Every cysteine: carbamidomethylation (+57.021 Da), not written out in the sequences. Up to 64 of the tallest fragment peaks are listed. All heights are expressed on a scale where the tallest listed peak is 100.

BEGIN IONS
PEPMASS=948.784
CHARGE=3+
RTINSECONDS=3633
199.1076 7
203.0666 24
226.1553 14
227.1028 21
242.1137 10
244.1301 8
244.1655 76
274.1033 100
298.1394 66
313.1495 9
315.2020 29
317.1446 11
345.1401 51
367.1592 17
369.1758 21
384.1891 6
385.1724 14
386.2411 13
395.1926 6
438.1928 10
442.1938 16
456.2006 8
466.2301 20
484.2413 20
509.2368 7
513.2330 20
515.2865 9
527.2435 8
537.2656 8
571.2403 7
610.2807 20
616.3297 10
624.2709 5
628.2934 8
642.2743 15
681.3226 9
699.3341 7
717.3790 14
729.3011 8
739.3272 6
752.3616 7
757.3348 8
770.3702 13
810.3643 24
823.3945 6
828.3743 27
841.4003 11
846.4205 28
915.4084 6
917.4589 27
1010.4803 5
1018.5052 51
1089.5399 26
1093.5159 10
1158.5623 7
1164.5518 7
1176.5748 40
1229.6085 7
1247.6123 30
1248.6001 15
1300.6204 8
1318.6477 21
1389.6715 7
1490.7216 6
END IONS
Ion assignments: 199.1076 is int PE-CO | 203.0666 is b2 | 226.1553 is y2-H2O | 227.1028 is int PE | 244.1301 is int ATA | 244.1655 is y2 | 274.1033 is b3 | 298.1394 is int APE | 315.2020 is y3 | 317.1446 is a4 | 345.1401 is b4 | 369.1758 is int AAPE | 385.1724 is int PEAS | 386.2411 is y4 | 442.1938 is b5 | 484.2413 is int PEASV | 515.2865 is y5 | 527.2435 is int PAEASA | 571.2403 is b6 | 616.3297 is y6 | 642.2743 is b7 | 717.3790 is y7 | 729.3011 is b8 | 810.3643 is b9-H2O | 828.3743 is b9 | 846.4205 is y8 | 917.4589 is y9 | 1018.5052 is y10 | 1089.5399 is y11 | 1158.5623 is y12-H2O | 1176.5748 is y12 | 1229.6085 is y13-H2O | 1247.6123 is y13 | 1318.6477 is y14 | 1490.7216 is y16
Best candidate: SDAAPEASVPAEASATAAASATAETTEAAPK (confidence 99%)
Modified residues: none | Formula: C117H190N32O50 | Monoisotopic mass: 2843.3309 Da | Explained intensity: 76% | Backbone bonds with an ion: 22 of 30 | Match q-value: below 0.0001 | Neutral mass: 2843.330 Da

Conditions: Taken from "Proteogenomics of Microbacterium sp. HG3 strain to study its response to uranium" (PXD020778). The sample material stems from Microbacterium sp. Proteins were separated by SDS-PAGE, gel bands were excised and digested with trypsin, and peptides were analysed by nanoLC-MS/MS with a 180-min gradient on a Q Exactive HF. Experimental condition: strain: HG3. Peptides were generated by digestion with trypsin. Instrument: Q Exactive HF.